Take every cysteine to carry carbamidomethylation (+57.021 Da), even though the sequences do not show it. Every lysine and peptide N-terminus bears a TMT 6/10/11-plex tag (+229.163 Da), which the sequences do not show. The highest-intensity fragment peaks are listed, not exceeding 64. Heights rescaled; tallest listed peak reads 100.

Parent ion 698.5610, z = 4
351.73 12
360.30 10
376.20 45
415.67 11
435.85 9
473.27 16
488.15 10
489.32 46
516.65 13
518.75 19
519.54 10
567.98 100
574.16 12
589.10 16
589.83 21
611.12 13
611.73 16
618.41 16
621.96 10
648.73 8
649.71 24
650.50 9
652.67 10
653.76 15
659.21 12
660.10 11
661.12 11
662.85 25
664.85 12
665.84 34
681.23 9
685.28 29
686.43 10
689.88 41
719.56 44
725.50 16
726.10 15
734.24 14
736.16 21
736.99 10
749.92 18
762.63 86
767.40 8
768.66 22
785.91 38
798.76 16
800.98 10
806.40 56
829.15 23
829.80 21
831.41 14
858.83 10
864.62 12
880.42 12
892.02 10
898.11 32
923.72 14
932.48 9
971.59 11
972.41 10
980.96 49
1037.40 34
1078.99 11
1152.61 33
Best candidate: DASAQQDSYEFVSPS[+79.9663]PPADVSER
Confidence: more likely than not, 70%
Could also be: DASAQQDSYEFVSPSPPADVS[+79.9663]ER [less likely, 25%]
Observed mass: 2790.215 Da
Fragment matches, taking the likeliest candidate: y8++ = 435.85, y4-NH3 or b7++ = 473.27, y10++ = 567.98, b4 = 574.16, y11++ or y12-H3PO4++ = 611.73, y12++ = 661.12, b5-NH3 or y13-H3PO4++ = 685.28, y13++ = 734.24, b12++ = 785.91, y14++ = 798.76, y15++ = 880.42, y9 = 1037.40

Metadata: The biological source of the sample is Homo sapiens. Proteins were subjected to digestion with trypsin. Instrument: Orbitrap Fusion Lumos; fragmentation: CID. Fragment m/z values are accurate only to about 0.5.